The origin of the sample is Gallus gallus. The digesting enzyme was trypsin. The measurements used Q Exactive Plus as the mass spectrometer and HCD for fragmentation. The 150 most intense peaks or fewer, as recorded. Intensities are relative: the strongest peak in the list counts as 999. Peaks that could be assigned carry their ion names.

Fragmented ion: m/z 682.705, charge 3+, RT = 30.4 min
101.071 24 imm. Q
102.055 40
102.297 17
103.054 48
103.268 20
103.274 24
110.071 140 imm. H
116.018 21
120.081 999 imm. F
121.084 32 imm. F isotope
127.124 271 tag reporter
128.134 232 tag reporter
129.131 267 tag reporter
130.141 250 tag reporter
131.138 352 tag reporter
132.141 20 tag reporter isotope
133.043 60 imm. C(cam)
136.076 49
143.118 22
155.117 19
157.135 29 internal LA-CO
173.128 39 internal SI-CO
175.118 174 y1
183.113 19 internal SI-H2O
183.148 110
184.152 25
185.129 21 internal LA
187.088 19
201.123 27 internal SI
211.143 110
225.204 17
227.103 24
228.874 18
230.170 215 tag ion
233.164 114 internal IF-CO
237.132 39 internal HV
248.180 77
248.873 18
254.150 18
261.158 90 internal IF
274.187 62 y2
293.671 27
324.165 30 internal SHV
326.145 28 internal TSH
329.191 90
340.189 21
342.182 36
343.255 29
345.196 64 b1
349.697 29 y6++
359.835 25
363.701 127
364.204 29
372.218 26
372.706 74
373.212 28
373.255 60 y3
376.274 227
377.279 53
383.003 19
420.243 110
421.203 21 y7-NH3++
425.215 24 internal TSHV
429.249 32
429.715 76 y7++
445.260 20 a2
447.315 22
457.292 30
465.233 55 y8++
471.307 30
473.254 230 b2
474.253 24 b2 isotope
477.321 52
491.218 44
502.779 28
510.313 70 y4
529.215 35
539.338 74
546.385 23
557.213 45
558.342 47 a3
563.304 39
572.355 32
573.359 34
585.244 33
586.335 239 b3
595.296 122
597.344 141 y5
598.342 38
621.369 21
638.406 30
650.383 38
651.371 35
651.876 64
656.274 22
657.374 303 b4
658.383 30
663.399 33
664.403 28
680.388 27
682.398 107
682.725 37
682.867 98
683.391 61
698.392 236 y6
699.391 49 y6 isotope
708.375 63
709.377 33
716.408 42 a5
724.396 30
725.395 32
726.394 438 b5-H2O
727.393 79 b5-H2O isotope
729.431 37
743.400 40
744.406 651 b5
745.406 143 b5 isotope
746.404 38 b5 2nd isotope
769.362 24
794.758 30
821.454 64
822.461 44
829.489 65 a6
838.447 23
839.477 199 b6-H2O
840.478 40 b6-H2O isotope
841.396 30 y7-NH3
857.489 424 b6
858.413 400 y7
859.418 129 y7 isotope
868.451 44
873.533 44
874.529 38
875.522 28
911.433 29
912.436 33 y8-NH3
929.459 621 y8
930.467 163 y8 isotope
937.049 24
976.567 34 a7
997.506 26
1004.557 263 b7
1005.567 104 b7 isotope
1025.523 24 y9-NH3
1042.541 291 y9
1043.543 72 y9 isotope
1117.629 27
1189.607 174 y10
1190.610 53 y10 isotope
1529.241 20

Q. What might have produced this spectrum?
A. [+229.1629]-DQLASIFLAC[+57.0215]TSHVVR, 99%

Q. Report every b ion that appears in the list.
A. b1, b2, b3, b4, b5, b6 and b7.